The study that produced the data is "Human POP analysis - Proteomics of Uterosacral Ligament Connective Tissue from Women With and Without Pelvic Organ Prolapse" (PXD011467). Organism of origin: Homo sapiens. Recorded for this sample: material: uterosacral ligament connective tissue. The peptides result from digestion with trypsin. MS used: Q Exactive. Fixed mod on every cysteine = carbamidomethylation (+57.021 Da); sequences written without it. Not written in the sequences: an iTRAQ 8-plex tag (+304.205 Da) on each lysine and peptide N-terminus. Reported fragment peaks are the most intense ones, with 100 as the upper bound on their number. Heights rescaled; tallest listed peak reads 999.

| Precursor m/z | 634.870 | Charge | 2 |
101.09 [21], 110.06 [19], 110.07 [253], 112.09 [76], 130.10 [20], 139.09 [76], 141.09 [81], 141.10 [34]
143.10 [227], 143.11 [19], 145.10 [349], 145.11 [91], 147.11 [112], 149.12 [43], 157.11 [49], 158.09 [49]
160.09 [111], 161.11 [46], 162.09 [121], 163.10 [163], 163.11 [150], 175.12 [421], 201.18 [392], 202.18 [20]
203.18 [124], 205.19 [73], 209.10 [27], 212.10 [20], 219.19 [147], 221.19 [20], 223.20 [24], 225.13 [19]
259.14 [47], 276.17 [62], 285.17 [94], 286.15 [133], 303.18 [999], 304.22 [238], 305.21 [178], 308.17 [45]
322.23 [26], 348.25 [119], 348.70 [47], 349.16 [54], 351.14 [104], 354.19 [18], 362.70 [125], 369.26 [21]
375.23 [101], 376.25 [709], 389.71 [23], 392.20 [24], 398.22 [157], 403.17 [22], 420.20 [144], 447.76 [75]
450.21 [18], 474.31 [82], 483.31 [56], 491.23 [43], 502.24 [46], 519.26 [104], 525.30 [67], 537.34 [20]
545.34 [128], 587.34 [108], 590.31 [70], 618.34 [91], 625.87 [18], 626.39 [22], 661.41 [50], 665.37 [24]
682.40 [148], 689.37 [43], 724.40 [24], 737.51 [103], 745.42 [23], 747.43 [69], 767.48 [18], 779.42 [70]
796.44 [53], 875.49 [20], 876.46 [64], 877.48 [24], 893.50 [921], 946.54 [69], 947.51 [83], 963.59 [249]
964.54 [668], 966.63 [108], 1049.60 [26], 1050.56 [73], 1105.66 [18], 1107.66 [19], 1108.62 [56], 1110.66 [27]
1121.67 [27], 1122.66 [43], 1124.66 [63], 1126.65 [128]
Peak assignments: [(175.12, "y1"), (276.17, "y2"), (375.23, "y3"), (474.31, "y4"), (545.34, "y5"), (682.40, "y6"), (796.44, "y7"), (893.50, "y8"), (376.25, "b1"), (587.34, "b3"), (724.40, "b4"), (362.70, "b4++"), (398.22, "b5++"), (447.76, "b6++"), (157.11, "y1-H2O"), (158.09, "y1-NH3"), (259.14, "y2-NH3"), (665.37, "y6-NH3"), (779.42, "y7-NH3"), (875.49, "y8-H2O"), (876.46, "y8-NH3"), (354.19, "b4-NH3++"), (389.71, "b5-NH3++"), (877.48, "b6-NH3"), (348.25, "a1"), (625.87, "precursor-H2O++"), (308.17, "internal HAV"), (349.16, "internal PNH"), (420.20, "internal PNHA"), (519.26, "internal PNHAV"), (618.34, "internal PNHAVV"), (110.07, "H immonium"), (112.09, "R-NH3 immonium")]
Proposed sequence: APNHAVVTR - near certain, 99%
Molecular formula: C48[13C]7H93N18[15N]O15
Calculated monoisotopic mass: 1267.7304 Da
Share of listed intensity explained: 40%
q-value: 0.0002
Observed mass: 1267.725 Da
Residues whose order the peaks leave open: none